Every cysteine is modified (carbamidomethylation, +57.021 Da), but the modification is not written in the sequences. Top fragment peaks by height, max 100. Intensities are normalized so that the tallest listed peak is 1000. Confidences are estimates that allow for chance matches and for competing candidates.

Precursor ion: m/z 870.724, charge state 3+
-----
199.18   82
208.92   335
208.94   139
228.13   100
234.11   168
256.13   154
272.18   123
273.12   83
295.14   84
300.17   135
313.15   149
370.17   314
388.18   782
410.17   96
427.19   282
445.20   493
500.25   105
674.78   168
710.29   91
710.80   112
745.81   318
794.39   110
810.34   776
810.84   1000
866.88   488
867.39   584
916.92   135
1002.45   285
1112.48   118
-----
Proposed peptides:
- WLAEHGDSDAHEAAELVGGGYGPGTN (90%)
Formula: C112H160N32O41
Calculated monoisotopic mass: 2609.1419 Da
Matched intensity: 81%
Bond coverage: 10 of 25
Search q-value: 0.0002
From protein: Thioredoxin reductase (RAM_47960, A0A9R0P8I3)
Ion assignments:
y2: 234.11
int PGT: 256.13
a2: 272.18
y3-H2O: 273.12
b2: 300.17
int GPGT: 313.15
y4-H2O: 370.17
y4: 388.18
y5-H2O: 427.19
y5: 445.20
b4: 500.25
b12^2: 674.78
b13^2: 710.29
b13^2 isotope: 710.80
b14^2: 745.81
b15^2: 810.34
b15^2 isotope: 810.84
b16^2: 866.88
b16^2 isotope: 867.39

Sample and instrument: The sample comes from Amycolatopsis mediterranei S699. Experimental condition: material: cells. The sample was digested using trypsin. The data come from Q Exactive.